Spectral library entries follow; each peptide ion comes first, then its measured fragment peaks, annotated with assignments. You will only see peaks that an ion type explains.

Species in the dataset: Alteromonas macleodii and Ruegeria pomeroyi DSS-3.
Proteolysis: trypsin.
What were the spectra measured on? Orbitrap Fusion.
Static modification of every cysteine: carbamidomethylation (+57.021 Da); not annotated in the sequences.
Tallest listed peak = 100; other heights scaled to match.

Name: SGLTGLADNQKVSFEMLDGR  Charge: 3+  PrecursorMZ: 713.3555
[1309.655,7](y11) [1181.591,29](y10) [1053.502,62](y9) [988.986,13](y18-NH3(2+))
[954.433,100](y8) [940.962,33](y17(2+)) [932.450,10](y17-NH3(2+)) [890.438,39](y16(2+))
[867.402,26](y7) [861.929,9](y15(2+)) [805.385,28](y14(2+)) [769.865,9](y13(2+))
[720.334,23](y6) [591.293,34](y5) [511.289,8](b6-H2O) [460.251,16](y4)
[416.215,9](b5) [398.202,11](b5-H2O) [359.192,16](b4) [347.167,18](y3)
[341.182,14](b4-H2O) [301.114,10](internal-ADN) [272.159,21](internal-GLT) [258.144,28](b3)
[254.149,9](internal-GLT-H2O) [243.109,10](internal-NQ) [242.150,18](internal-GLA) [240.134,13](b3-H2O)
[235.107,33](internal-SF) [232.140,81](y2) [215.139,15](internal-LT) [207.113,37](internal-SF-CO)
[197.128,7](internal-LT-H2O) [185.128,8](internal-LA) [175.119,32](y1) [171.113,13](internal-GL)
[159.076,7](internal-TG) [158.092,12](y1-NH3) [157.134,9](internal-LA-CO)
P(correct): 99%